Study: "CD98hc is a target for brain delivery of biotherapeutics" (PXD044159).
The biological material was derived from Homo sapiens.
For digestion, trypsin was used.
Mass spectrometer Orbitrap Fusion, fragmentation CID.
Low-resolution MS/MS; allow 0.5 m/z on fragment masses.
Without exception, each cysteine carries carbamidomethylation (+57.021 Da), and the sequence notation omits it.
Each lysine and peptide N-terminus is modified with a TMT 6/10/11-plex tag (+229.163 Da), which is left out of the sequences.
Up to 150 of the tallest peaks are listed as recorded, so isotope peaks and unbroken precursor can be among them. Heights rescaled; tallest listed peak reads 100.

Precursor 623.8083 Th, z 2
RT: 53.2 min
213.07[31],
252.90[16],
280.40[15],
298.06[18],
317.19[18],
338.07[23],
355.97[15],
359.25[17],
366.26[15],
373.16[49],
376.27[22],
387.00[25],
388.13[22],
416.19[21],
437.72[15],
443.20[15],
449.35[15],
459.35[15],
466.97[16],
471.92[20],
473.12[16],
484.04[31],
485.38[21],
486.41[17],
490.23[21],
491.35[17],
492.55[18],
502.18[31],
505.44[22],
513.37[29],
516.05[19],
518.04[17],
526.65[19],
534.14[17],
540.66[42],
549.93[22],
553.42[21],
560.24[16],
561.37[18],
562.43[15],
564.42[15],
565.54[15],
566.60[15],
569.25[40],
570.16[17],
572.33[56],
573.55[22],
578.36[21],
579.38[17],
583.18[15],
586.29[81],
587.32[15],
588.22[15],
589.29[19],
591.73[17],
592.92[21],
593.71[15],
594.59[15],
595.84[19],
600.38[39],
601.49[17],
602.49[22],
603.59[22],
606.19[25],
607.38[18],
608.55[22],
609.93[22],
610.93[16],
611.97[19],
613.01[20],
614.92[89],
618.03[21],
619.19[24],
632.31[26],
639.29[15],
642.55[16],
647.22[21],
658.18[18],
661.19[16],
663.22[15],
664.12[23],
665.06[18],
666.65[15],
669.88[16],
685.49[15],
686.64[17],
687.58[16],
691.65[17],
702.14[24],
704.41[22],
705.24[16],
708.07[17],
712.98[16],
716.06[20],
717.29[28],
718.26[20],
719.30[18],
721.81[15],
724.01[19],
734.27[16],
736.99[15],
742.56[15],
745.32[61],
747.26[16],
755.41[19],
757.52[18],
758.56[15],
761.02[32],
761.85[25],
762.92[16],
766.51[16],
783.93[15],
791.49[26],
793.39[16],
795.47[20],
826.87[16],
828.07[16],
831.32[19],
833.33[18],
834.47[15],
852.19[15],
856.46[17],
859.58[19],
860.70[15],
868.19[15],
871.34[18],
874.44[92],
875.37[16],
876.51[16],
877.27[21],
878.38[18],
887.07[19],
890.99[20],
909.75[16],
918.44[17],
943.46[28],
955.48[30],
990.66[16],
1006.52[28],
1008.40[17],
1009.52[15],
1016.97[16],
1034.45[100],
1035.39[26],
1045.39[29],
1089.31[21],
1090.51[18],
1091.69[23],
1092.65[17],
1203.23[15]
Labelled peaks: 213.07 (y2 +HG), 373.16 (y3 +C), 502.18 (y4 +E), 317.19 (b1 +S), 485.38 (b3 +AP), 632.31 (b4 +F), 745.32 (b5 +I), 874.44 (b6 +E), 1034.45 (b7 +C), 586.29 (b8²⁺ +H), 856.46 (b6-H2O), 614.92 (precursor-H2O²⁺), 875.37 (b6 isotope), 1035.39 (b7 isotope)
Likeliest peptide: SAPFIECHG
Confidence: 99%
PTMs: only the fixed ones
Formula: C52[13C]4H84N13[15N]O16S
Calculated mass: 1245.6015 Da
Precursor error: +0.4 ppm
Explained intensity: 20%
Bonds covered: 7 of 8
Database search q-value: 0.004
Order not fixed by the main ion series: A2-P3